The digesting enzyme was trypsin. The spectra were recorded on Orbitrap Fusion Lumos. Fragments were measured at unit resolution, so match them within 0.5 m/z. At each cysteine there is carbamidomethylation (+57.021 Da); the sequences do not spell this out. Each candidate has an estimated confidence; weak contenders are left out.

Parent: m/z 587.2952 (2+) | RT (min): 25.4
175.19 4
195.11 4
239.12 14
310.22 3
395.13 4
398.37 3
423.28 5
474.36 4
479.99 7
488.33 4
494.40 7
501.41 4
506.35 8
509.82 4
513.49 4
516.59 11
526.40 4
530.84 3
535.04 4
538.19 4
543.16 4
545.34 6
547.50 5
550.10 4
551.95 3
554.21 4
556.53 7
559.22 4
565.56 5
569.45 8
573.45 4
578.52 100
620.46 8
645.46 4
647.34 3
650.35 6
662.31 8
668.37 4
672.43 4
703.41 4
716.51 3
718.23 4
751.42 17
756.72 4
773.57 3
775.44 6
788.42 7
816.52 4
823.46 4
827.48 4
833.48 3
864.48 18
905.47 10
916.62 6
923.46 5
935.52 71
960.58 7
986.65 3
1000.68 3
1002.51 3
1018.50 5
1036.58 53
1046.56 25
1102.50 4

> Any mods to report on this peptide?
Negative.

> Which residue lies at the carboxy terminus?
Residue: arginine (R).

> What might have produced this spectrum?
HTAIMNPYAR, 99%

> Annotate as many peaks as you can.
mz,ion
175.19,y1+ +R
506.35,y4+ +PYA
620.46,y5+ +N
751.42,y6+ +M
864.48,y7+ +I
935.52,y8+ +A
1036.58,y9+ +T
239.12,b2+ +HT
310.22,b3+ +A
423.28,b4+ +I
668.37,b6+ +MN
488.33,y4-H2O+
1018.50,y9-H2O+
650.35,b6-H2O+
578.52,precursor-H2O++

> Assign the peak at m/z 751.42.
You are looking at y6+ at m/z 751.42, which corresponds to the last 6 residues (MNPYAR), charge 1+.